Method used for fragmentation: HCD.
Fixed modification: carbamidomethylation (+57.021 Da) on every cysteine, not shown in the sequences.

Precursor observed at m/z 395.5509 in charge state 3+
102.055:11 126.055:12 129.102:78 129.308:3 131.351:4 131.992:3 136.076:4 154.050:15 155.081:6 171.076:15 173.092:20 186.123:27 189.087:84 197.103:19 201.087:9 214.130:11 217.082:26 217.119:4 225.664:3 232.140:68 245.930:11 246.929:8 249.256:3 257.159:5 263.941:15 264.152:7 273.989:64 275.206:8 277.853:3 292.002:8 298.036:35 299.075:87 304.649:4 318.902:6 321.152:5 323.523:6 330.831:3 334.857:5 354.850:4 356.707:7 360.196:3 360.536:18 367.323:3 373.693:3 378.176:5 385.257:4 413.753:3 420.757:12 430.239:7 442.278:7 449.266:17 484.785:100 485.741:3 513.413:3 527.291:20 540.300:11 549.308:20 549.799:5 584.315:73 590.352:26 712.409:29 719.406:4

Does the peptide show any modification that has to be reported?
The answer is no.

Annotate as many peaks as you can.
y10^2+ 484.785, a2 189.087, y6 584.315, y7 712.409, b2 217.082, y5 527.291, y11^2+ 549.308, y9^2+ 449.266, y8^2+ 420.757, y11-18^2+ 540.300, y1-18 102.055, y7^2+ 356.707, y4 430.239, y5^2+ 264.152, internal-AGK 257.159, internal-AGKK 385.257, y2 217.119

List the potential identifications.
1) SEAGKKGPGRPT (confidence 99%)